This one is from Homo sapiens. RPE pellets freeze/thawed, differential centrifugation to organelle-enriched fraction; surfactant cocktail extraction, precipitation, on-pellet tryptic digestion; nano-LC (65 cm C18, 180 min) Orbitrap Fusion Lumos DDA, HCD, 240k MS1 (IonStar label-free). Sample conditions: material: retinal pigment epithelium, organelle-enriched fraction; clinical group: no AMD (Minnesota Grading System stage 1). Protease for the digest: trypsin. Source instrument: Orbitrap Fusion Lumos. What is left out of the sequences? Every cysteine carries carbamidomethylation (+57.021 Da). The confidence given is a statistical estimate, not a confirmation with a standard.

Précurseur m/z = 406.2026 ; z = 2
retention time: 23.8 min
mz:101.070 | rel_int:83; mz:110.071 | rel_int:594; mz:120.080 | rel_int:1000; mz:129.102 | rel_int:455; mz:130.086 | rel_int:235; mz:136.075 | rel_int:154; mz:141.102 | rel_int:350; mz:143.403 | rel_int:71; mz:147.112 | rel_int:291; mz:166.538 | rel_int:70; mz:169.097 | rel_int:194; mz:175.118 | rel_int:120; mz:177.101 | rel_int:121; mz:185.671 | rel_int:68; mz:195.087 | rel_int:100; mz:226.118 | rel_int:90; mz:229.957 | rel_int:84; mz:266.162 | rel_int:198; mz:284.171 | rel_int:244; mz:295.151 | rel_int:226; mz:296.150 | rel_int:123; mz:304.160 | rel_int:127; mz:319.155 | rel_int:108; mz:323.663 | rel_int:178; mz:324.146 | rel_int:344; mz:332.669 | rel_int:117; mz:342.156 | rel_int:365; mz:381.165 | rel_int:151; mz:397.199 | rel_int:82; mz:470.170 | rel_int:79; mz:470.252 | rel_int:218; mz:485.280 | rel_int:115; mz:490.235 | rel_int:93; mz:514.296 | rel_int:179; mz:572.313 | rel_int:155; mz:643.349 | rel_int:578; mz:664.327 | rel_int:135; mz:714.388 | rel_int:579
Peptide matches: no peptide assigned